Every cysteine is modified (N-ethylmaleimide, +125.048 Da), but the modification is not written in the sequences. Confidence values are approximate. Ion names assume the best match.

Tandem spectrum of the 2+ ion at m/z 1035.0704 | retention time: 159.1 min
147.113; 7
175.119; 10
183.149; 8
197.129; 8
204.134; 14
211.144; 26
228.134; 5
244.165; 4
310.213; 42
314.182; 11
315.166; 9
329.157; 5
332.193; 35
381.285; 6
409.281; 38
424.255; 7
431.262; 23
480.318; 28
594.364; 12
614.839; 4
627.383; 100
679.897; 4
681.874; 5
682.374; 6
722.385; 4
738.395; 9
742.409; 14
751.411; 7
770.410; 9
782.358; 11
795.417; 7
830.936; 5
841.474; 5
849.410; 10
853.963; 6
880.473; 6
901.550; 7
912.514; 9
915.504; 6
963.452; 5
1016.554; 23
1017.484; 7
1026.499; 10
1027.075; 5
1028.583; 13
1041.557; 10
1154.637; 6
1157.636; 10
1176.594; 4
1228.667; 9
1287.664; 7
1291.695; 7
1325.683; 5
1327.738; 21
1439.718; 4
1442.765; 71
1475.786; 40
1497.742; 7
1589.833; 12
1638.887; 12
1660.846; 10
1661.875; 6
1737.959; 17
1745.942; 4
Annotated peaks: 147.11 y1 | 204.13 y2 | 332.19 y3 | 431.26 y4 | 627.38 y6 | 742.41 y7 | 841.47 y8 | 912.51 y9 | 1041.56 y10 | 1154.64 y11 | 1291.70 y12 | 1475.79 y14 | 738.40 y14(2+) | 1589.83 y15 | 795.42 y15(2+) | 830.94 y16(2+) | 880.47 y17(2+) | 211.14 b2 | 310.21 b3 | 409.28 b4 | 480.32 b5 | 594.36 b6 | 915.50 b9 | 1028.58 b10 | 1157.64 b11 | 1228.67 b12 | 614.84 b12(2+) | 1327.74 b13 | 1442.77 b14 | 770.41 b15(2+) | 1638.89 b16 | 1737.96 b17 | 314.18 y3-18 | 315.17 y3-17 | 183.15 a2 | 381.29 a4 | 197.13 int PV | 228.13 int VQ | 424.26 int PVVQ
Assignment: (+26)-LAVVANPSHLEAVDPVVQGK
Estimated probability: 0.80
Also possible: anything else (confidence 0.20)
Neutral mass: 2068.126 Da

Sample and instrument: The sample analysed here came from Drosophila melanogaster. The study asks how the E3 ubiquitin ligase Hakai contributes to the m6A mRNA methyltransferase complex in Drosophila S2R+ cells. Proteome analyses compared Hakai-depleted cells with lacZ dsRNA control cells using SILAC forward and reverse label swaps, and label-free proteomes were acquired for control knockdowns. Conditions of this sample: strain: S2R+; material: cells; genotype: control knockdown (lacZ dsRNA). Cleavage enzyme: trypsin. Tandem mass spectra were obtained on Q Exactive Plus by means of HCD fragmentation.